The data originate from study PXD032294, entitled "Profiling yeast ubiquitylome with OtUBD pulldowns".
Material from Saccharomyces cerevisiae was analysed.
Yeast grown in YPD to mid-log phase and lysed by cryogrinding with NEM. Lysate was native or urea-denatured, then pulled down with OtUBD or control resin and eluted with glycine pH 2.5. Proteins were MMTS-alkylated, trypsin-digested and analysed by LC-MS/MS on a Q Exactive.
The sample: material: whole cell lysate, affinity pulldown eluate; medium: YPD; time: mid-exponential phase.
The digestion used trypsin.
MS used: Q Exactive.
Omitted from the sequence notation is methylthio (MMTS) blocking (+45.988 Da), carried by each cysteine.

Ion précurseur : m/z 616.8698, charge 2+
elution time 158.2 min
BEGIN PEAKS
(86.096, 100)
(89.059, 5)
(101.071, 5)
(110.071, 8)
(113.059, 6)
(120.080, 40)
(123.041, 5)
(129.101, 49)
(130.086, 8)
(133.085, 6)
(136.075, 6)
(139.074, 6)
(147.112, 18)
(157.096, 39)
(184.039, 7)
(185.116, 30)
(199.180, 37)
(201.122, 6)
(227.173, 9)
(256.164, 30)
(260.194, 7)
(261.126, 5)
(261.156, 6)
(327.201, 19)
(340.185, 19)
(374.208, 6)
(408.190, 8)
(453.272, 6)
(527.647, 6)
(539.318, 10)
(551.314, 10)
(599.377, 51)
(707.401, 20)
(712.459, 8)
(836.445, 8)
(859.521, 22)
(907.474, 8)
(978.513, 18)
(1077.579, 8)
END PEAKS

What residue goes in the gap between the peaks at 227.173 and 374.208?
A difference of 147.035 is observed; it matches methionine (M) with oxidation, residue mass 147.035.

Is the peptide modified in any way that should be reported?
Yep: oxidation on M3.

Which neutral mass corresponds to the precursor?
Taking the proton mass 1.00728 off the m/z and then multiplying by 2 gives 1231.725 Da.

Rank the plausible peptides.
LLM[+15.9949]FLPIELK
Assignment confidence: 99%

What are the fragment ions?
86.096	imm(L/I)
120.080	imm(F)
129.101	y1-H2O+
130.086	y1-NH3+
147.112	y1+
199.180	a2+
227.173	b2+
260.194	y2+
261.126	internal LM[+15.9949]
261.156	internal FL
340.185	internal PIE
374.208	b3+
408.190	internal LM[+15.9949]F
551.314	y9-H2O++
599.377	y5+
712.459	y6+
859.521	y7+

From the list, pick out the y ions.
y1, y2, y5, y6 and y7.

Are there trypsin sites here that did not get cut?
Count: 0.

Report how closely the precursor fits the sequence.
A theoretical m/z of 616.8698 puts the error at 0.0 ppm.